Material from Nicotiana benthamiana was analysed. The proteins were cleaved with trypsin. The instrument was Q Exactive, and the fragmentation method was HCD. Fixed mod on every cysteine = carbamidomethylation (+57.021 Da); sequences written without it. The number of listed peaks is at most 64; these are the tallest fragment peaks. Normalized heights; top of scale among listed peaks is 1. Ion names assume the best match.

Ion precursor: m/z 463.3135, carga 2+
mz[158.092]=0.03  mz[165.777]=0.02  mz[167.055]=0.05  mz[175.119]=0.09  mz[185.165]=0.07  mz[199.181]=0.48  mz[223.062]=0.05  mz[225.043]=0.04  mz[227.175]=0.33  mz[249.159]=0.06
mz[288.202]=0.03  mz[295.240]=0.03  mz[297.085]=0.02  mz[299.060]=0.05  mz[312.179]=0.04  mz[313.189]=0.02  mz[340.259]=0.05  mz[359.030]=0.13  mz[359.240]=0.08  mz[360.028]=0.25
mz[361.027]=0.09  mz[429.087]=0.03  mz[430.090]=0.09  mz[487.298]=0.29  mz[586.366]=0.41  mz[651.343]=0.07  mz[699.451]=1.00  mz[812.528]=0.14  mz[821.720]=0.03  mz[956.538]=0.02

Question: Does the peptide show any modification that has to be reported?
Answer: No reportable modification.

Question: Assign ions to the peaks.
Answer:
| m/z | ion |
|---|---|
| 175.119 | y1 |
| 288.202 | y2 |
| 359.240 | y3 |
| 487.298 | y4 |
| 586.366 | y5 |
| 699.451 | y6 |
| 812.528 | y7 |
| 227.175 | b2 |
| 340.259 | b3 |
| 158.092 | y1-NH3 |
| 199.181 | a2 |
| 313.189 | internal QAL |

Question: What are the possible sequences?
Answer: LLLVQALR - almost certain

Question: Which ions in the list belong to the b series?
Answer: b2 and b3.

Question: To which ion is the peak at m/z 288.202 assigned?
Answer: The peak at m/z 288.202 is assigned to y2, which represents the last 2 residues (LR), charge 1+.

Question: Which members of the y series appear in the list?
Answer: y1, y2, y3, y4, y5, y6 and y7.